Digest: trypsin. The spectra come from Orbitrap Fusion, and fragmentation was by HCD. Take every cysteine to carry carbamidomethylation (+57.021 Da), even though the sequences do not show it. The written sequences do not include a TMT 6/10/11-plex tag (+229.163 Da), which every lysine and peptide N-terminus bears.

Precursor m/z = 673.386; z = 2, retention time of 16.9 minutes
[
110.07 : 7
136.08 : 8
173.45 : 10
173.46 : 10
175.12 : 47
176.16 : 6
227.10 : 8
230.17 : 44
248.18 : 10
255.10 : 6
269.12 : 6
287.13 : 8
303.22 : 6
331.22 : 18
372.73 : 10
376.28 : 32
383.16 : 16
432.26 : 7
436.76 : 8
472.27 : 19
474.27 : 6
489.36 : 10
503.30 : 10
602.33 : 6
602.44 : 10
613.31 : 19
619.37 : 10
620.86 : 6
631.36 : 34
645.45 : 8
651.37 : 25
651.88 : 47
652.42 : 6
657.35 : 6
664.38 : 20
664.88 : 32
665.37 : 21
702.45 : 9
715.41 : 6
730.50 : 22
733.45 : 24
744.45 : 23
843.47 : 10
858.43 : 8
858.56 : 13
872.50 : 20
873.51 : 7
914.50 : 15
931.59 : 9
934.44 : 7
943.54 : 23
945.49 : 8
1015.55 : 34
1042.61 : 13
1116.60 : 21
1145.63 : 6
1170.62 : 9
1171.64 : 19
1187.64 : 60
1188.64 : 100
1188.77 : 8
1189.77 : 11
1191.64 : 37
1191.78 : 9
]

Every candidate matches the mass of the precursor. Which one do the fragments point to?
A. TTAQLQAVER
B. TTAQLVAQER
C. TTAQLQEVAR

Answer A: TTAQLQAVER. b and y ion matches: 16 for A, 13 for B and 14 for C.

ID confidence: 99%
Assigned peaks: y_1 (175.12) | intact tag (230.17) | b_4 (631.36) | y_9 (1015.55) | prec-17^2+ (664.88) | b_7 (943.54) | b_5 (744.45) | prec-18^2+ (664.38) | b_6 (872.50) | b_9 (1171.64) | b_1 (331.22) | y_8 (914.50) | b_8 (1042.61) | y_7 (843.47) | b_3 (503.30) | y_2-17 (287.13) | b_2 (432.26) | y_4 (474.27) | y_6 (715.41) | a_1 (303.22) | y_5 (602.33)